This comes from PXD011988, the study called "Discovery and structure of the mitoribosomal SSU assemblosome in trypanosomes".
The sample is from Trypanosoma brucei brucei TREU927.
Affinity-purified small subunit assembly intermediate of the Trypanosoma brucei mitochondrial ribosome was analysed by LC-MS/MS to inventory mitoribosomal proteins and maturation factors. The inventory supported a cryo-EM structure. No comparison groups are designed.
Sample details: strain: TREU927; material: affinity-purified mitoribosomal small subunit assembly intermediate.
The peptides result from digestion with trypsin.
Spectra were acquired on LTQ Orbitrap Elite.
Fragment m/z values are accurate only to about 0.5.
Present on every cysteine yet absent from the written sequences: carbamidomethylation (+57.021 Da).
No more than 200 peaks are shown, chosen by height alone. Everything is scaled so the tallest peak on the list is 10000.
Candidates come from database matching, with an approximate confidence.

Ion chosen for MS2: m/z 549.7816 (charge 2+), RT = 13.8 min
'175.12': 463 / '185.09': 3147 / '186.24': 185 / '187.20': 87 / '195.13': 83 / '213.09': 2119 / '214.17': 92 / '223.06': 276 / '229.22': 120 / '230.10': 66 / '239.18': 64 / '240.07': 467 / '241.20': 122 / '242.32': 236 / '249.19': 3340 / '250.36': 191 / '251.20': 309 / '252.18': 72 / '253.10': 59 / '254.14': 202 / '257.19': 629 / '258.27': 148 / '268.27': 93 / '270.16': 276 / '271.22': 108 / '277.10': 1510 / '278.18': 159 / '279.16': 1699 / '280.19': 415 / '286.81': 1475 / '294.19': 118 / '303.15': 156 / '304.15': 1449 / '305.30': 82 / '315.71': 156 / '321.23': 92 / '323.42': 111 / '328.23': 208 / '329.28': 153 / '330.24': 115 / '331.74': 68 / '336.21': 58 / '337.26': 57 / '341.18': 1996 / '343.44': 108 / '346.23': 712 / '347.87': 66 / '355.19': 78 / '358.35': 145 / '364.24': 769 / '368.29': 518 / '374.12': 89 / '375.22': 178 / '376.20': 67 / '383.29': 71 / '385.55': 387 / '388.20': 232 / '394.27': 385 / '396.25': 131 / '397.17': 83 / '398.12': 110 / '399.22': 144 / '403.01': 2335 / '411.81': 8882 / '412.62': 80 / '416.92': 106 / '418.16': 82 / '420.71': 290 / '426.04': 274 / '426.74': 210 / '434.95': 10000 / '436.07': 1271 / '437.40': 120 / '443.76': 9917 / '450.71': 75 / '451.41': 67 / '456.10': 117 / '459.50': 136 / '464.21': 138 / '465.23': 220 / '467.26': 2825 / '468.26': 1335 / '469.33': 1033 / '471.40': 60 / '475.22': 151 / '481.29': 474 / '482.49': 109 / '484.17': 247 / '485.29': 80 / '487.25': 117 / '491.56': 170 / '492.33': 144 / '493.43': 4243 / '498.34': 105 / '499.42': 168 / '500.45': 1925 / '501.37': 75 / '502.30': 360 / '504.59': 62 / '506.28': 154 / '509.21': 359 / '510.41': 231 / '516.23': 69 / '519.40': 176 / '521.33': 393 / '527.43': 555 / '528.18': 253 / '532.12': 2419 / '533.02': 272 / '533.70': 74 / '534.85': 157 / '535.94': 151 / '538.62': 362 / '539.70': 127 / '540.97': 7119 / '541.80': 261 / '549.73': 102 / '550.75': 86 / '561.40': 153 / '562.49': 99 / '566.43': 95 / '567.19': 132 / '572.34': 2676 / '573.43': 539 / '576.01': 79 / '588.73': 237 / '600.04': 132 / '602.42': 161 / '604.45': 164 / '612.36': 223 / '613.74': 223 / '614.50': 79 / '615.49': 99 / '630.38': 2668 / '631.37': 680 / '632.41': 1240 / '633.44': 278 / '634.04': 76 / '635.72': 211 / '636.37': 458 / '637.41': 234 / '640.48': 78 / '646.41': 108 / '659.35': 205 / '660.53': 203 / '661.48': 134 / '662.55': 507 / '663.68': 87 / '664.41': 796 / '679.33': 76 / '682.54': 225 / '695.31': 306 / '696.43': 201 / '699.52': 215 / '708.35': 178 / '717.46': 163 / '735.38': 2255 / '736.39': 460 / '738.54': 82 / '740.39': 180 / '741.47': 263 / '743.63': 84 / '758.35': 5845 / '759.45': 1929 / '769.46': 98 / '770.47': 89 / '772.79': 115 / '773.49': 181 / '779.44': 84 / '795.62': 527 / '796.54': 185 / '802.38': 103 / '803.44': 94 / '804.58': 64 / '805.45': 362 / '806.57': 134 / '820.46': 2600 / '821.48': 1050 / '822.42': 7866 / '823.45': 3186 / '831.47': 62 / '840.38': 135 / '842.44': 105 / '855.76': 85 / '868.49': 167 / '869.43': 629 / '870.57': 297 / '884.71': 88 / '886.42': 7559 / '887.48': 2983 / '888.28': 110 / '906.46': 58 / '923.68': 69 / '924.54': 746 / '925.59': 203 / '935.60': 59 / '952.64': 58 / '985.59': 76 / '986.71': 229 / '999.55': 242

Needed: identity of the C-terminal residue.
Arginine, symbol R.

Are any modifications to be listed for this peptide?
Modifications to report: none.

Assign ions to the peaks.
443.76 → y6++
886.42 → y6
540.97 → precursor-H2O++
758.35 → y5
185.09 → a2
887.48 → y6 isotope
467.26 → y3
630.38 → y4
213.09 → b2
341.18 → b3
759.45 → y5 isotope
500.45 → y7++
304.15 → y2
632.41 → b5
469.33 → b4
924.54 → b7
631.37 → y4 isotope
869.43 → y6-NH3
175.12 → y1
870.57 → y6-NH3 isotope
633.44 → b5 isotope
999.55 → y7
612.36 → y4-H2O
925.59 → b7 isotope

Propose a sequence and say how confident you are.
1. VIQQYYER, probability 99%

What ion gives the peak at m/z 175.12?
The m/z 175.12 peak is y1, meaning the last residue (R), charge 1+.